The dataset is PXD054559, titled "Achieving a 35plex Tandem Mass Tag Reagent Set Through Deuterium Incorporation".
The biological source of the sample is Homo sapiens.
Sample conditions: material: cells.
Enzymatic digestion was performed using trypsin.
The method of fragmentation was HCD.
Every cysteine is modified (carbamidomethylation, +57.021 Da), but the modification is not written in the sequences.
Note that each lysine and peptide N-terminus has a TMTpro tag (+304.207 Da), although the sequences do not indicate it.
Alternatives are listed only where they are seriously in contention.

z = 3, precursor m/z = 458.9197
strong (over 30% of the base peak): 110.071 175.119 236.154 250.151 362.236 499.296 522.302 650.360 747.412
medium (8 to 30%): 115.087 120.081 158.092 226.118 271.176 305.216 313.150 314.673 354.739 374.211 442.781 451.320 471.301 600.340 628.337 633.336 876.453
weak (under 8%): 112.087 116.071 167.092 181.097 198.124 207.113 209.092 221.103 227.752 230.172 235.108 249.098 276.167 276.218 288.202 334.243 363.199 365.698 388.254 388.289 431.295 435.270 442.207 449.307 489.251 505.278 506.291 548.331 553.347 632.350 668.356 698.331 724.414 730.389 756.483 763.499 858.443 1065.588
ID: GHEPQSFIR (confident)
Mods: only the fixed ones | Molecular formula: C55[13C]7H96N16[15N]2O17 | Calculated monoisotopic mass: 1373.7376 Da | Precursor error: -0.3 ppm | Intensity explained: 74% | Bond coverage: 8 of 8 | Organism: Homo sapiens | Observed mass: 1373.737 Da
Labelled peaks: 110.07 = imm. H; 112.09 = imm. R-NH3; 120.08 = imm. F; 158.09 = y1-NH3; 175.12 = y1; 198.12 = internal PQ-CO; 207.11 = internal SF-CO; 226.12 = internal PQ; 235.11 = internal SF; 250.15 = b2^2; 271.18 = y2-NH3; 288.20 = y2; 305.22 = tag ion; 313.15 = internal PQS; 314.67 = b3^2; 334.24 = a1; 362.24 = b1; 363.20 = b4^2; 365.70 = y6-NH3^2; 374.21 = y6^2; 435.27 = y3; 471.30 = a2; 499.30 = b2; 505.28 = y4-NH3; 522.30 = y4; 600.34 = a3; 628.34 = b3; 632.35 = y5-H2O; 633.34 = y5-NH3; 650.36 = y5; 730.39 = y6-NH3; 747.41 = y6; 858.44 = y7-H2O; 876.45 = y7